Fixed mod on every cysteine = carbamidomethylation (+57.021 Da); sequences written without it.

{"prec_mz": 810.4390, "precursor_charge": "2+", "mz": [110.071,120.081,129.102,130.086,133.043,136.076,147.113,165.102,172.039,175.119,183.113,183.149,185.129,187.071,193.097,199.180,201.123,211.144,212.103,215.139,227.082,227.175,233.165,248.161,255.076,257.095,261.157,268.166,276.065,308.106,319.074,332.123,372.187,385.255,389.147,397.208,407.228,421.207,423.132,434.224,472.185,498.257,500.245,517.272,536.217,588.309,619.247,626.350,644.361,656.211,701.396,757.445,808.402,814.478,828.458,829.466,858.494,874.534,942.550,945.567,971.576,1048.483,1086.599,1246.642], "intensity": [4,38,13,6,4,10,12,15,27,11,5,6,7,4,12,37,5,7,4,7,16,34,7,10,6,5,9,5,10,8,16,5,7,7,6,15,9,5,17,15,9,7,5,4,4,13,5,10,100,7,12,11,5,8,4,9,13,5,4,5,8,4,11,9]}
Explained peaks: {"147.113": "y1+", "248.161": "y2+", "434.224": "y4+", "644.361": "y6+", "757.445": "y7+", "858.494": "y8+", "971.576": "y9+", "1086.599": "y10+", "1246.642": "y11+", "227.175": "b2+", "129.102": "y1-H2O+", "130.086": "y1-NH3+", "626.350": "y6-H2O+", "199.180": "a2+", "183.149": "internal IP-CO", "187.071": "internal GE", "211.144": "internal IP", "215.139": "internal LT", "268.166": "internal PLG", "276.065": "internal CD", "308.106": "internal FC", "389.147": "internal CDL", "397.208": "internal PLGE", "423.132": "internal FCD", "498.257": "internal PLGET", "536.217": "internal LFCD", "120.081": "Imm-F", "133.043": "Imm-C(cam)"}
Proposed peptide: ILFCDLTIPLGETK (99%)
Theoretical neutral mass: 1618.8640 Da; Precursor error: -0.4 ppm; Intensity explained: 59%; Cleavages seen: 10 of 13; Observed mass: 1618.863 Da; Order not shown by the fragments: P9-L10, G11-E12

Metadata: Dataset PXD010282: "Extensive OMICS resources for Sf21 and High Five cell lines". Organisms in this study: Spodoptera frugiperda and Trichoplusia ni. Conditions of this sample: strain: Sf21; material: cells; extract: tryptic peptides, high pH reversed-phase prefractionated; method: MaxQuant Andromeda peak list, HCD FTMS. The protease used was trypsin. Fragments with a clear isotope pattern were recalculated as singly charged ions.